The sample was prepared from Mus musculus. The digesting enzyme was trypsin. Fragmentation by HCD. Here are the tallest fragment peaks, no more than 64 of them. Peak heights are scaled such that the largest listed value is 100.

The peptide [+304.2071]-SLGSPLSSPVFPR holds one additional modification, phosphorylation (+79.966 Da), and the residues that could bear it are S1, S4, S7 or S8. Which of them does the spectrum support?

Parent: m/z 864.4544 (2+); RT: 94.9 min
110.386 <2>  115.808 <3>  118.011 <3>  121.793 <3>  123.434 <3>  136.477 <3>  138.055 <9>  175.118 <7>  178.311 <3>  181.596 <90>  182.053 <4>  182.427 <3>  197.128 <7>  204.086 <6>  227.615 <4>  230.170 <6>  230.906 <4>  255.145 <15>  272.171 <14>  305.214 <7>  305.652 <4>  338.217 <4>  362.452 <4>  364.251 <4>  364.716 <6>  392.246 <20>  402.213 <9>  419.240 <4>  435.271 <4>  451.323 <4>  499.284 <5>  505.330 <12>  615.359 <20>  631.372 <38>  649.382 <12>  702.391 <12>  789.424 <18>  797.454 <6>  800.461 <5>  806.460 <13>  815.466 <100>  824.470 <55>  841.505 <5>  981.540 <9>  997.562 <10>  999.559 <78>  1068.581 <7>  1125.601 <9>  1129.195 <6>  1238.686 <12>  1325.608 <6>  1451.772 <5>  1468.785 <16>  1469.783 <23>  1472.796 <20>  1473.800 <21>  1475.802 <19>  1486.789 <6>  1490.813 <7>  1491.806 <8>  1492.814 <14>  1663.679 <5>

So it is S4: [+304.2071]-SLGS[+79.9663]PLSSPVFPR. Evidence: b1 at 392.246 and b2 at 505.330. Fits S4. Does not fit S1. Supporting ion data: y7 at 789.424 and y9 at 999.559. Fit: S4, not S7. There is a fit between y6 at 702.391, y7 at 789.424 and y9 at 999.559 and S4, and none between y6 at 702.391, y7 at 789.424 and y9 at 999.559 and S8.

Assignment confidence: 0.99
Interpreted peaks:
175.118,y1
197.128,PV internal
255.145,y2-NH3
272.171,y2
305.214,cleaved tag
364.251,a1
392.246,b1
402.213,y3-NH3
419.240,y3
505.330,b2
615.359,y5
631.372,b4-H3PO4
702.391,y6
789.424,y7
815.466,prec-H3PO4++
841.505,b6-H3PO4
999.559,y9
1068.581,y10-H3PO4
1125.601,y11-H3PO4
1238.686,y12-H3PO4